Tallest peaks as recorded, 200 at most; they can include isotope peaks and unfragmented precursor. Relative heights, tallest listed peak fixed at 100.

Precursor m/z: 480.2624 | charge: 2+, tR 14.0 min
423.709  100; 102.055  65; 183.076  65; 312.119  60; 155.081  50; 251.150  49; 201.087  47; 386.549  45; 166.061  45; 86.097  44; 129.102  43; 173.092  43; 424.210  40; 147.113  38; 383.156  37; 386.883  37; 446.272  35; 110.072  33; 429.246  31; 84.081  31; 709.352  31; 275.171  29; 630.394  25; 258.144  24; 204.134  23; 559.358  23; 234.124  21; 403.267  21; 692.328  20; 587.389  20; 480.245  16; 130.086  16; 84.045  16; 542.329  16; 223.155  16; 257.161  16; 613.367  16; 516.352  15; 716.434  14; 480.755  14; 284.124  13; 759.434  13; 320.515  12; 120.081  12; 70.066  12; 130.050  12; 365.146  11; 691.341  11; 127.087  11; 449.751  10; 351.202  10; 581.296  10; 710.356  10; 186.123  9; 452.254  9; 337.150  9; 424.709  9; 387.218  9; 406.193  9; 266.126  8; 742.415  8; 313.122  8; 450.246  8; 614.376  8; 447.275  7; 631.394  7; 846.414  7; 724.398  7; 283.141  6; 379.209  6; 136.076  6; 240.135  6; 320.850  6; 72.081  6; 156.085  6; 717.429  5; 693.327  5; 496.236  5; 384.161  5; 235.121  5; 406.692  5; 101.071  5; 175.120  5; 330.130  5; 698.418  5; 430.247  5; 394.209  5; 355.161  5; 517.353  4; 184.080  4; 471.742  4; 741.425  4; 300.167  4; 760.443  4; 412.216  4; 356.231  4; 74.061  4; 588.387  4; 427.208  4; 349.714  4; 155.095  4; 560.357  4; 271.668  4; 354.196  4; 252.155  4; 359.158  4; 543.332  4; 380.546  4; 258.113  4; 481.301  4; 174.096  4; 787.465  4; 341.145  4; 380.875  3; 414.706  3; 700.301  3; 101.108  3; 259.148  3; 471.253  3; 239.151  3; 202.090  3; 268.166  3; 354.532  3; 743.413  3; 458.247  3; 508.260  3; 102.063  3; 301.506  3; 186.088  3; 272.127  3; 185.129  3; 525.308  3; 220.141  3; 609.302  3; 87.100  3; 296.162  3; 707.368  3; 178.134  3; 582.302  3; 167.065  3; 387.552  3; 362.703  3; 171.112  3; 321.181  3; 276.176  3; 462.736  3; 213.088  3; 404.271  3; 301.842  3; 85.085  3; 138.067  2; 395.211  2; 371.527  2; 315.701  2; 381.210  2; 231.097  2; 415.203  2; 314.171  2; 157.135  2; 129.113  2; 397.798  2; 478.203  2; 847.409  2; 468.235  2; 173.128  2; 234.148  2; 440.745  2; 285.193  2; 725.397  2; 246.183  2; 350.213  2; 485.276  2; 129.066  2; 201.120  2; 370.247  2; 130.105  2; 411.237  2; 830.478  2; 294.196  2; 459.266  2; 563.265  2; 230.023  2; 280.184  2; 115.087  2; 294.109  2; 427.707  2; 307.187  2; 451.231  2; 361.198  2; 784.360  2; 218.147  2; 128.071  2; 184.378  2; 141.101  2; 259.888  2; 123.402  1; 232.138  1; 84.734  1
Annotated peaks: Imm-E-H2O (84.045), Imm-K-NH3 (84.081), Imm-K-NH3 isotope (85.085), Imm-L/I (86.097), Imm-L/I isotope (87.100), Imm-Q (101.071), Imm-K (101.108), a1 (102.055), y1-H2O (129.102), y1-NH3 (130.086), y1 (147.113), internal AL-CO (157.135), a2 (173.092), a2 isotope (174.096), b2-H2O (183.076), b2-H2O isotope (184.080), internal AL (185.129), b2 (201.087), b2 isotope (202.090), y2-H2O (257.161), y2-NH3 (258.144), y2-NH3 isotope (259.148), y4-NH3^2 (271.668), internal AEA (272.127), y2 (275.171), y2 isotope (276.176), y4^2 (280.184), internal LK[Carbamyl] (285.193), internal EAL-H2O (296.162), internal K[Carbamyl]Q (300.167), y5-NH3^2 (307.187), b3-H2O (312.119), b3-H2O isotope (313.122), internal EAL (314.171), y5^2 (315.701), b3 (330.130), internal ALK[Carbamyl] (356.231), b4-H2O (383.156), b4-H2O isotope (384.161), y3-NH3 (429.246), y3-NH3 isotope (430.247), y3 (446.272), y3 isotope (447.275), p-H2O^2 (471.253), b5-H2O (496.236), y4-NH3 (542.329), y4-NH3 isotope (543.332), y4 (559.358), y4 isotope (560.357), y5-NH3 (613.367), y5-NH3 isotope (614.376), y5 (630.394), y5 isotope (631.394), y6-H2O (741.425), y6-NH3 (742.415), y6-NH3 isotope (743.413), y6 (759.434), y6 isotope (760.443), y7 (830.478)
Ranked matches:
  EAEALK[Carbamyl]QK 90%
Mods: carbamylation on K6
Intensity explained: 44%
Backbone bonds with an ion: 7 of 7
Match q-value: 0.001
Protein: Microfibrillar-associated protein 1 (MFAP1, P55081)
Location: 216-223
Organism: Homo sapiens
Observed mass: 958.510 Da

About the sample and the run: The sample was taken from Homo sapiens. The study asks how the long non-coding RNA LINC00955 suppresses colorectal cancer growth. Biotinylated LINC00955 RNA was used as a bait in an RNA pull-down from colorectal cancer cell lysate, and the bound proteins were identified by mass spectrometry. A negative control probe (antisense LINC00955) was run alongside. Digest: trypsin. The fragmentation method was HCD, and the measurements were made on Q Exactive HF.